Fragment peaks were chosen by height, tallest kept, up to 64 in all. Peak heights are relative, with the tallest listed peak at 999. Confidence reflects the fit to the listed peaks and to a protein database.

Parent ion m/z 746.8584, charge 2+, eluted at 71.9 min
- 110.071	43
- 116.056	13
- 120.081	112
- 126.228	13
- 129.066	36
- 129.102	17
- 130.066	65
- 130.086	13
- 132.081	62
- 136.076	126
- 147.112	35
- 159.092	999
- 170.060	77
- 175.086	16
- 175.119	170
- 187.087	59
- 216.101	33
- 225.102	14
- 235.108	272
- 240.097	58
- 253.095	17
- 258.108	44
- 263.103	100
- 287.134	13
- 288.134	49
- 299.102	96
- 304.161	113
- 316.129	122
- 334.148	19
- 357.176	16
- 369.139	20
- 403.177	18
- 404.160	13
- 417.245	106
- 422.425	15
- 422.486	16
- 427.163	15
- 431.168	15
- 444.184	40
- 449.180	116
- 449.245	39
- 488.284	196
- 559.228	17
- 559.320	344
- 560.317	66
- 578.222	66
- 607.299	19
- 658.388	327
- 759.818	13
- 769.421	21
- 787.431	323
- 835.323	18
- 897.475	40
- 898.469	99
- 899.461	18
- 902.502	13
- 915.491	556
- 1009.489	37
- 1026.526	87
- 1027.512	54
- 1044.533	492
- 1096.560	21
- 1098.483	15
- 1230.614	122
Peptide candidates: {"DFWEQEVAAIER": "99%"}
Theoretical neutral mass: 1491.6994 Da; Precursor mass error: +1.9 ppm; Backbone bonds with an ion: 10 of 11; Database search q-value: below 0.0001; Source protein: Phosphoenolpyruvate carboxykinase [GTP] (Pepck2, Q7JXB5); Species: Drosophila melanogaster; Order not fixed by the main ion series: D1-F2
Interpreted peaks: 120.081: immonium F; 159.092: immonium W; 175.119: y1; 235.108: a2; 240.097: internal EQ-18; 258.108: internal EQ; 263.103: b2; 287.134: y2-17; 288.134: internal WE-28; 304.161: y2; 316.129: internal WE; 357.176: internal QEV; 417.245: y3; 431.168: b3-18; 444.184: internal WEQ; 449.180: b3; 449.245: y8-18(2+); 488.284: y4; 559.320: y5; 578.222: b4; 607.299: y10-17(2+); 658.388: y6; 769.421: y7-18; 787.431: y7; 835.323: b6; 897.475: y8-18; 898.469: y8-17; 915.491: y8; 1026.526: y9-18; 1027.512: y9-17; 1044.533: y9; 1230.614: y10

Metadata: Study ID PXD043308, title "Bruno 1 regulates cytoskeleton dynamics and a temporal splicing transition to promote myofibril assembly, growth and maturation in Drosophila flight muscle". The origin of the sample is Drosophila melanogaster. Sample conditions: material: flight muscle. The protease used was trypsin. The fragmentation method was HCD, and the measurements were made on Q Exactive HF.